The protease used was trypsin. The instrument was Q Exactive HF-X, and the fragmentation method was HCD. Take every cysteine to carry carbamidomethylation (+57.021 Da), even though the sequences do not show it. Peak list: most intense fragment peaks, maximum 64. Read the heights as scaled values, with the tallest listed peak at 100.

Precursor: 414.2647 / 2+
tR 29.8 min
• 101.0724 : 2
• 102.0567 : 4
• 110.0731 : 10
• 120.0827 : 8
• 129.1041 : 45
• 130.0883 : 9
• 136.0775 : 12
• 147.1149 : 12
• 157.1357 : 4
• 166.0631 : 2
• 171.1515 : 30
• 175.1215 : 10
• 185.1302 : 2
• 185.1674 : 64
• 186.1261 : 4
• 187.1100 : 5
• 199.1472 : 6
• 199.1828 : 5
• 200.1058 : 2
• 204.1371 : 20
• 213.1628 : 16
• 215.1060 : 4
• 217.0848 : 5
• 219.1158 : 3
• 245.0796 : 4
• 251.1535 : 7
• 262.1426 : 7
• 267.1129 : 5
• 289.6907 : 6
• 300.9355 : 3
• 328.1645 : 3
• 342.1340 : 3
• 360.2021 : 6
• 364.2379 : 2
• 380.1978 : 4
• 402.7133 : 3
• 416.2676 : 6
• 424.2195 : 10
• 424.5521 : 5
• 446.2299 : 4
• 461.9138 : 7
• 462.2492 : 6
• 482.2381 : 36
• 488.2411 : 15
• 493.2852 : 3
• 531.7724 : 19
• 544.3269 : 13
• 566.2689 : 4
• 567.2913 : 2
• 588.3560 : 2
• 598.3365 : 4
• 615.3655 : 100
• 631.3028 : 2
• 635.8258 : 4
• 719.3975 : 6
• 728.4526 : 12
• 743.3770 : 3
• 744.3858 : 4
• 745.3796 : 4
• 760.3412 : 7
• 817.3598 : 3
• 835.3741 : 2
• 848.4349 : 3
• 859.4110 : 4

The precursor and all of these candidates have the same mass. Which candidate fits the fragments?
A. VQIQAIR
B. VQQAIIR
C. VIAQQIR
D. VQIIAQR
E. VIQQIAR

(C)

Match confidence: 0.98
Marked peaks:
175.1215  y1+
416.2676  y3+
544.3269  y4+
615.3655  y5+
728.4526  y6+
213.1628  b2+
598.3365  y5-NH3+
185.1674  a2+
328.1645  internal AQQ
101.0724  imm(Q)